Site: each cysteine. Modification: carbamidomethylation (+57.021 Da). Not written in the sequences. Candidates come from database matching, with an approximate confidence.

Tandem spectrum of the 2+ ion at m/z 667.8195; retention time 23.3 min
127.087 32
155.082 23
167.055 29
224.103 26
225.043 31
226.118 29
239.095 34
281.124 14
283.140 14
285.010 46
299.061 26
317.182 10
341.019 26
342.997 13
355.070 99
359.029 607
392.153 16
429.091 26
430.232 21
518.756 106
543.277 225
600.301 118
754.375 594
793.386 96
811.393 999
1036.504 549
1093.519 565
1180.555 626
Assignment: GPSGPQGPGGP(+15.99)P(+15.99)GP(+15.99)K
Certainty: likely
Fragment ions: 317.182 [y3] | 430.232 [y4] | 543.277 [y5] | 600.301 [y6] | 754.375 [y8] | 811.393 [y9] | 1036.504 [y11] | 518.756 [y11 2+] | 1093.519 [y12] | 1180.555 [y13] | 155.082 [b2] | 224.103 [b3-H2O] | 281.124 [b4-H2O] | 127.087 [a2] | 226.118 [int(PQ)] | 283.140 [int(GPQ)]

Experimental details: Sample origin: Homo sapiens. The study asks whether the tumor extracellular matrix directly educates tumor-associated macrophage phenotypes in ovarian cancer omental metastasis. Patient metastatic tissues were decellularized, and their ECM composition was profiled by ECM-focused proteomics; these profiles were grouped into ECM composition groups and related to disease score and immune cell counts. Monocytes were then cultured on the decellularized tissues. Sample details: clinical group: ovarian cancer metastasis; extract: ECM enrichment, urea solubilization, trypsin digest. Enzymatic digestion was performed using trypsin. Acquisition was done on Q Exactive.